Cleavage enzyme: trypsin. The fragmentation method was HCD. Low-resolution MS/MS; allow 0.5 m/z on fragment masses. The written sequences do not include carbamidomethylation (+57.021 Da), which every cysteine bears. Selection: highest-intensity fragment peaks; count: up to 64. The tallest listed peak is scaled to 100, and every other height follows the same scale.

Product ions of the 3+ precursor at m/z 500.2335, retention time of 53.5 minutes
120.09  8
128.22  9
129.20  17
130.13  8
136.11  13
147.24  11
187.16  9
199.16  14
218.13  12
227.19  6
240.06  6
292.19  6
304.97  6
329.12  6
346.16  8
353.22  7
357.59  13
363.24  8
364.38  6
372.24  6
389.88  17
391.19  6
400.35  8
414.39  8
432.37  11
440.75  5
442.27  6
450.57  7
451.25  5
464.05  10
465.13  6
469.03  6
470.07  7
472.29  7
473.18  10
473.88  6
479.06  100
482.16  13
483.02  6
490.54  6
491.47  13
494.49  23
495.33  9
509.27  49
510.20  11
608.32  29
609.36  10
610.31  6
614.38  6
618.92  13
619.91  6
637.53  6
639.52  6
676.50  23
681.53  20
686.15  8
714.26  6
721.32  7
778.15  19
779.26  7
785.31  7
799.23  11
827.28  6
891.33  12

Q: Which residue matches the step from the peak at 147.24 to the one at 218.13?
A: A gap of 70.89 fits alanine (A), residue mass 71.04.

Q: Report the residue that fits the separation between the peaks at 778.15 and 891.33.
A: Taking the difference yields 113.18, in agreement with leucine or isoleucine (L/I), residue mass 113.08.

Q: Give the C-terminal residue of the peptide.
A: K, that is, lysine.

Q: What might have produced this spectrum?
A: M(ox)DDREDLVYQAK
Est. probability: 99%

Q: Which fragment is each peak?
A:
a1+	120.09
imm(Y)	136.11
y1+	147.24
y2+	218.13
y3-NH3+	329.12
y3+	346.16
b6++	389.88
prec-H2O+++	494.49
y4+	509.27
y4+ 13C	510.20
y5+	608.32
y5+ 13C	609.36
y10++	618.92
y11++	676.50
y6+	721.32
b6+	778.15
b6+ 13C	779.26
b7+	891.33

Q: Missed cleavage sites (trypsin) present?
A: Missed after R4; count 1.

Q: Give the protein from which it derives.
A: 14-3-3 protein epsilon (Ywhae, P62259), residues 1 to 12.

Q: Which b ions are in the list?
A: b6 and b7.